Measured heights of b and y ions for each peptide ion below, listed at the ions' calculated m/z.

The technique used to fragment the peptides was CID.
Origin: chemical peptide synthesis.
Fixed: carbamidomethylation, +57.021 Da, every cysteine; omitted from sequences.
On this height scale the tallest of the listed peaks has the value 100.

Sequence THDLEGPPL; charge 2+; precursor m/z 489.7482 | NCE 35
229.155(68.0) [y2]
239.114(4.0) [b2]
326.207(64.0) [y3]
327.148(9.0) [b6^2+]
354.141(2.0) [b3]
375.674(25.0) [b7^2+]
383.229(88.0) [y4]
424.201(89.0) [b8^2+]
439.224(1.0) [y8^2+]
467.225(40.0) [b4]
512.271(13.0) [y5]
596.267(100.0) [b5]
625.356(2.0) [y6]
653.289(57.0) [b6]
740.383(3.0) [y7]
750.342(73.0) [b7]

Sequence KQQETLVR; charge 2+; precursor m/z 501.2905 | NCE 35
175.119(34.7) [y1]
244.663(8.2) [y4^2+]
257.161(14.3) [b2]
274.187(16.3) [y2]
308.158(4.1) [b5^2+]
373.214(8.2) [y6^2+]
385.219(6.1) [b3]
387.271(28.6) [y3]
414.235(10.2) [b7^2+]
437.243(32.6) [y7^2+]
488.319(71.4) [y4]
514.262(10.2) [b4]
615.310(10.2) [b5]
617.362(32.6) [y5]
728.394(24.5) [b6]
745.420(93.9) [y6]
827.462(28.6) [b7]
873.479(100.0) [y7]

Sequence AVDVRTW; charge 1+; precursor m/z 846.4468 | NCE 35
286.140(1.0) [b3]
306.145(2.0) [y2]
462.246(2.0) [y3]
541.309(6.0) [b5]
561.314(100.0) [y4]
642.357(3.0) [b6]
676.341(2.0) [y5]

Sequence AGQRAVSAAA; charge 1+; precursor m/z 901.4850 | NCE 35
413.226(20.0) [b4]
484.263(10.0) [b5]
583.331(6.0) [b6]
645.368(9.0) [y7]
670.363(4.0) [b7]
741.400(19.0) [b8]
773.426(5.0) [y8]
812.437(62.0) [b9]
830.448(100.0) [y9]

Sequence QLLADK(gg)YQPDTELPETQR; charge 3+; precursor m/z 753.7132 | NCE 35
242.150(1.0) [b2]
315.664(7.0) [y5^2+]
355.234(3.0) [b3]
372.206(3.0) [y6^2+]
404.225(4.0) [y3]
426.271(2.0) [b4]
473.753(2.0) [b7^2+]
487.251(1.0) [y8^2+]
533.268(2.0) [y4]
537.783(5.0) [b8^2+]
541.298(2.0) [b5]
593.291(54.0) [y10^2+]
630.321(100.0) [y5]
643.822(2.0) [b10^2+]
657.320(6.0) [y11^2+]
694.346(2.0) [b11^2+]
738.852(2.0) [y12^2+]
743.405(16.0) [y6]
783.436(2.0) [b6]
815.410(9.0) [b13^2+]
859.921(5.0) [y13^2+]
872.447(10.0) [y7]
917.434(10.0) [y14^2+]
928.457(2.0) [b15^2+]
946.499(3.0) [b7]
952.953(8.0) [y15^2+]
973.495(8.0) [y8]
1009.495(27.0) [y16^2+]
1074.558(10.0) [b8]
1088.522(2.0) [y9]
1185.575(21.0) [y10]

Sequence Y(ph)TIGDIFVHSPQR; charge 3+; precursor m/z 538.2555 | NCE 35
244.135(3.0) [y4^2+]
312.664(3.0) [y5^2+]
345.085(9.0) [b2]
362.198(3.0) [y6^2+]
400.230(6.0) [y3]
435.733(11.0) [y7^2+]
458.169(4.0) [b3]
487.262(2.0) [y4]
492.275(12.0) [y8^2+]
515.190(5.0) [b4]
549.788(8.0) [y9^2+]
578.299(100.0) [y10^2+]
624.321(2.0) [y5]
630.217(3.0) [b5]
634.841(61.0) [y11^2+]
685.365(4.0) [y12^2+]
719.824(2.0) [b12^2+]
743.301(3.0) [b6]

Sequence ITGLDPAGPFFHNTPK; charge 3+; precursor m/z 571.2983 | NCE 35
215.139(10.0) [b2]
272.160(2.0) [b3]
345.213(1.0) [y3]
385.245(3.0) [b4]
494.256(1.0) [y8^2+]
500.271(9.0) [b5]
522.767(3.0) [y9^2+]
606.812(49.0) [y11^2+]
664.325(30.0) [y12^2+]
720.867(7.0) [y13^2+]
725.383(1.0) [b8]
749.378(100.0) [y14^2+]
783.391(2.0) [b15^2+]
799.902(43.0) [y15^2+]

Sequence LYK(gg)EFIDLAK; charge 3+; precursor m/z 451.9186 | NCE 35
147.113(4.0) [y1]
218.150(8.0) [y2]
223.634(2.0) [y4^2+]
260.150(5.0) [b3^2+]
277.155(24.0) [b2]
280.176(19.0) [y5^2+]
324.671(27.0) [b4^2+]
331.234(22.0) [y3]
353.710(41.0) [y6^2+]
398.205(34.0) [b5^2+]
418.232(6.0) [y7^2+]
446.261(100.0) [y4]
512.261(12.0) [b7^2+]
519.293(10.0) [b3]
539.301(76.0) [y8^2+]
559.345(79.0) [y5]
568.803(2.0) [b8^2+]
604.322(4.0) [b9^2+]
620.832(56.0) [y9^2+]
648.335(20.0) [b4]
706.413(30.0) [y6]
795.404(25.0) [b5]
835.456(3.0) [y7]
908.488(2.0) [b6]

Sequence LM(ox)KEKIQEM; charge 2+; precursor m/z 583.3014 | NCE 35
261.127(43.3) [b2]
279.101(10.0) [y2]
380.225(3.3) [b6^2+]
389.222(23.3) [b3]
407.159(10.0) [y3]
444.255(10.0) [b7^2+]
453.242(16.7) [y7^2+]
508.776(100.0) [b8^2+]
518.264(40.0) [b4]
520.244(10.0) [y4]
526.759(46.7) [y8^2+]
646.359(10.0) [b5]
648.339(20.0) [y5]
759.443(26.7) [b6]
777.381(30.0) [y6]
887.502(43.3) [b7]
905.476(76.7) [y7]

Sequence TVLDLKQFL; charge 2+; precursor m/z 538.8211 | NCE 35
201.123(29.0) [b2]
279.170(11.0) [y2]
314.207(8.0) [b3]
407.229(4.0) [y3]
429.234(10.0) [b4]
438.763(19.0) [y7^2+]
473.274(22.0) [b8^2+]
488.297(4.0) [y8^2+]
648.408(11.0) [y5]
670.413(4.0) [b6]
763.435(25.0) [y6]
798.472(18.0) [b7]
876.519(100.0) [y7]
945.540(24.0) [b8]

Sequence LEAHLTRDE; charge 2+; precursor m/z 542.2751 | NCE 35
243.134(18.2) [b2]
260.622(3.0) [y4^2+]
314.171(9.1) [b3]
385.693(69.7) [y6^2+]
411.235(27.3) [b7^2+]
419.188(21.2) [y3]
421.212(93.9) [y7^2+]
451.230(27.3) [b4]
468.749(75.8) [b8^2+]
485.733(75.8) [y8^2+]
520.236(100.0) [y4]
564.314(27.3) [b5]
633.320(72.7) [y5]
770.379(54.5) [y6]
841.416(42.4) [y7]
936.490(3.0) [b8]
970.459(9.1) [y8]

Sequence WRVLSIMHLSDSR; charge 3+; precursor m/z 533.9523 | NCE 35
175.119(4.2) [y1]
262.151(61.5) [y2]
289.151(1.0) [y5^2+]
321.690(2.1) [b5^2+]
343.188(1.0) [b2]
357.680(15.6) [y6^2+]
377.178(2.1) [y3]
378.232(1.0) [b6^2+]
423.200(5.2) [y7^2+]
442.256(2.1) [b3]
443.752(9.4) [b7^2+]
464.210(20.8) [y4]
479.742(5.2) [y8^2+]
512.281(25.0) [b8^2+]
555.340(5.2) [b4]
568.823(22.9) [b9^2+]
577.294(27.1) [y5]
579.800(3.1) [y10^2+]
612.340(9.4) [b10^2+]
629.335(3.1) [y11^2+]
642.372(4.2) [b5]
669.853(100.0) [b11^2+]
707.385(4.2) [y12^2+]
713.369(5.2) [b12^2+]
714.353(19.8) [y6]
755.456(13.5) [b6]
845.393(2.1) [y7]
886.497(30.2) [b7]
1023.556(1.0) [b8]

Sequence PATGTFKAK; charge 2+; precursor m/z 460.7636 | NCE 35
147.113(7.5) [y1]
169.097(30.0) [b2]
218.150(7.5) [y2]
270.145(12.5) [b3]
327.166(2.5) [b4]
346.245(7.5) [y3]
376.719(12.5) [y7^2+]
387.711(5.0) [b8^2+]
412.237(20.0) [y8^2+]
428.214(10.0) [b5]
493.313(7.5) [y4]
575.282(5.0) [b6]
594.361(10.0) [y5]
651.382(30.0) [y6]
703.377(7.5) [b7]
752.430(100.0) [y7]
774.414(15.0) [b8]
823.467(22.5) [y8]

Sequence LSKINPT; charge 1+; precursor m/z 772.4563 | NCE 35
329.218(8.0) [b3]
331.161(7.0) [y3]
442.302(32.0) [b4]
444.245(1.0) [y4]
556.345(100.0) [b5]
572.340(14.0) [y5]
653.398(19.0) [b6]
659.372(3.0) [y6]